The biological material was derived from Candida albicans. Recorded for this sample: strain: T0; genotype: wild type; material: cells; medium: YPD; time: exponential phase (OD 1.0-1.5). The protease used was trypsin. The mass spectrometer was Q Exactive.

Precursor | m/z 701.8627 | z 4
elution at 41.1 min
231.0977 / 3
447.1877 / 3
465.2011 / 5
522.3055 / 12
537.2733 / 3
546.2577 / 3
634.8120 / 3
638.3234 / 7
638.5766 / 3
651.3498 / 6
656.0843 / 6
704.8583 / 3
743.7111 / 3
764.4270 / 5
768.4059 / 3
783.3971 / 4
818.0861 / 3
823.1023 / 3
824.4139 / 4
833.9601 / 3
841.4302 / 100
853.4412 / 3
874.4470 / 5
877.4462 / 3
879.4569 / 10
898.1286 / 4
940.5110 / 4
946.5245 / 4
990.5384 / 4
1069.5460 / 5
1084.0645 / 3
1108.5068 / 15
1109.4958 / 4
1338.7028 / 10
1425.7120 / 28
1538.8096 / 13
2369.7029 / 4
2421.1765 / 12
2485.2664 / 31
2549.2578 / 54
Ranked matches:
#1 LAAPSHWM(+15.99)LDKLSGTYAPRPSAGPHK - 0.90
Modified residues: oxidation on M8
Calculated mass: 2803.4228 Da
Precursor error: -0.4 ppm
Bonds covered: 7 of 25
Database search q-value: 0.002
Neutral mass: 2803.422 Da
Fragment assignments: 704.8583 y14-NH3++, 818.0861 y22+++, 833.9601 y16++, 946.5245 y9, 1338.7028 y13, 1425.7120 y14, 1538.8096 y15, 2485.2664 y23-CH4SO, 2549.2578 y23